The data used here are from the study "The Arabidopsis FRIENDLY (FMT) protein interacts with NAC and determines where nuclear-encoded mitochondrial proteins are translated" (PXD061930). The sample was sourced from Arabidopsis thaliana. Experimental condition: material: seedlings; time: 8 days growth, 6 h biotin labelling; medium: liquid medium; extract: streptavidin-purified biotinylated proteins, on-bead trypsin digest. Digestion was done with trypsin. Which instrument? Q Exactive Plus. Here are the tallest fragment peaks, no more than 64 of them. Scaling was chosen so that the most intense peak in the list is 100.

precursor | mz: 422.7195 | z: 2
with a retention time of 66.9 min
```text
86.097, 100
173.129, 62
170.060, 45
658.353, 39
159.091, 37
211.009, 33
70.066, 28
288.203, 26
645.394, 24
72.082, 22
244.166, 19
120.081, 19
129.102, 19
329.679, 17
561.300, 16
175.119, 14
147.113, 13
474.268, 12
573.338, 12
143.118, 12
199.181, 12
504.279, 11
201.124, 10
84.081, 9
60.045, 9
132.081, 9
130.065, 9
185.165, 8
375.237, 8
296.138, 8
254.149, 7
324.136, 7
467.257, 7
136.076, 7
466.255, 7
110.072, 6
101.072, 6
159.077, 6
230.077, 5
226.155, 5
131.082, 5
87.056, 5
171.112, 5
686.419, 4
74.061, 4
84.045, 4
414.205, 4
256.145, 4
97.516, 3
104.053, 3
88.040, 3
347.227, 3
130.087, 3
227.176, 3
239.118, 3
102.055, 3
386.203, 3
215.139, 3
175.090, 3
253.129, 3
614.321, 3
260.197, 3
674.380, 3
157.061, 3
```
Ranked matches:
1) WPGESIR, 99%
PTMs: none; Monoisotopic mass: 843.4239 Da; Precursor mass error: +0.6 ppm; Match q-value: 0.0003; Precursor neutral mass: 843.424 Da; Order taken from the database: none
Peak assignments:
m/z 175.12: y1
m/z 288.20: y2
m/z 375.24: y3
m/z 504.28: y4
m/z 561.30: y5
m/z 658.35: y6
m/z 329.68: y6++
m/z 256.15: a2
m/z 414.21: parent-NH3++
m/z 60.05: immonium S
m/z 70.07: immonium P
m/z 84.05: immonium E-H2O
m/z 86.10: immonium L/I
m/z 102.06: immonium E
m/z 159.09: immonium W